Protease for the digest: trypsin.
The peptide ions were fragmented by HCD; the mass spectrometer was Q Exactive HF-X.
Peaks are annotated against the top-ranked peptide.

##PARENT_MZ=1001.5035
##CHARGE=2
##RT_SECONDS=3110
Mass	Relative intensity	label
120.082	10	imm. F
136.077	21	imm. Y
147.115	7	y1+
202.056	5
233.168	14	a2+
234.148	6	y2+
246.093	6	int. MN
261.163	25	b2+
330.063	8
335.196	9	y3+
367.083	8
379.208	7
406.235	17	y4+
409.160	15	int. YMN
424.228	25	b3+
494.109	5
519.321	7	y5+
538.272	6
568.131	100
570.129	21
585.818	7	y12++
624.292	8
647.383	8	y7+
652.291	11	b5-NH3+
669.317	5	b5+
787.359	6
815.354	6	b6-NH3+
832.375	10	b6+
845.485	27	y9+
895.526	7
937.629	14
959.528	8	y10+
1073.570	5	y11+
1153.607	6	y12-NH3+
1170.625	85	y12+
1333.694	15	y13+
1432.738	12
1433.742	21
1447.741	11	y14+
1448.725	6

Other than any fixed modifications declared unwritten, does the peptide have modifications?
No modification to report.

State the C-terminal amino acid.
That is lysine (K).

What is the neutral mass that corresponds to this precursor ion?
The calculation (m/z − 1.00728) × 2 returns 2000.992 Da.

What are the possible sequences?
FLYMNYPNNPTGAIATSK
Chance of being right: 0.99

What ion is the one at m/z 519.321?
The identity of the m/z 519.321 peak is y5+: the last 5 residues (IATSK), charge 1+.

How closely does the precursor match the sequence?
The theoretical value, m/z 1001.4906, yields a relative error of +12.9 ppm.